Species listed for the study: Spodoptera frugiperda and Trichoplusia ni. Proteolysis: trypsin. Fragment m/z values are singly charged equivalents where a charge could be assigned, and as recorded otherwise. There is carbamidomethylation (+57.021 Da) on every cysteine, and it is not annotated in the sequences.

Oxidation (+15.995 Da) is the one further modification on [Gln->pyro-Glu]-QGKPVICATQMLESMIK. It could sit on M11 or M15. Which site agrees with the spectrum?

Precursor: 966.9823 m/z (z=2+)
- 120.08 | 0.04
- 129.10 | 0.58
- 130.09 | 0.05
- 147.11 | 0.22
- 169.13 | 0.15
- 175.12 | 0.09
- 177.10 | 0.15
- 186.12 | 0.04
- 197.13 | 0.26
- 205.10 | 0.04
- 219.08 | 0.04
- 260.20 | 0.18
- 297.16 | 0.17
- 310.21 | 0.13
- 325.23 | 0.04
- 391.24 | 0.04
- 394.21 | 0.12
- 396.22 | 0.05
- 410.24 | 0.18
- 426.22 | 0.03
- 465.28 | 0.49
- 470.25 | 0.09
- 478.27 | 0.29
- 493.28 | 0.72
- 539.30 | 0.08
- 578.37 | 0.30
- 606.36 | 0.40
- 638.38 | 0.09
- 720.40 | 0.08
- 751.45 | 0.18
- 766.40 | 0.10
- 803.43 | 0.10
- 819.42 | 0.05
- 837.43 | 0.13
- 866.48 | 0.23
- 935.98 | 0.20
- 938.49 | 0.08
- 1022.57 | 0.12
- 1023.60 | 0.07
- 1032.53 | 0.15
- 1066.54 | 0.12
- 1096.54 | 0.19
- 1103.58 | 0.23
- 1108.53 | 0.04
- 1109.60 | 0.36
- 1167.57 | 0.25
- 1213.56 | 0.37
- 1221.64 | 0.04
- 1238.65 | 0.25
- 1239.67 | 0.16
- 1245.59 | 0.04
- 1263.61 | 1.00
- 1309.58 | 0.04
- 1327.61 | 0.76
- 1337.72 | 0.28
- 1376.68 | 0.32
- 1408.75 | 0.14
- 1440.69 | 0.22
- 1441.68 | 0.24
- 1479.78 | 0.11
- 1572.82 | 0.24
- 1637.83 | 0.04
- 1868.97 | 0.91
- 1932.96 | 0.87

Looking at y4 at 478.27, y6 at 720.40 and b11 at 1213.56, the match is with M11, not with M15. The modified site is M11, giving [Gln->pyro-Glu]-QGKPVICATQM[Oxidation]LESMIK.

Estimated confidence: very high
Peak annotations:
129.10 y1-H2O
130.09 y1-NH3
147.11 y1
260.20 y2
297.16 b3
310.21 internal PVI
325.23 internal KPV
391.24 y3
394.21 b4
465.28 a5
478.27 y4
493.28 b5
578.37 a6
606.36 b6
720.40 y6
766.40 b7
803.43 y7-CH4SO
819.42 b8-H2O
837.43 b8
938.49 b9
1066.54 b10
1096.54 y9
1103.58 y10-CH4SO
1167.57 y10
1213.56 b11
1263.61 y11-CH4SO
1309.58 y11-H2O
1327.61 y11
1440.69 y12
1572.82 y14-CH4SO
1932.96 parent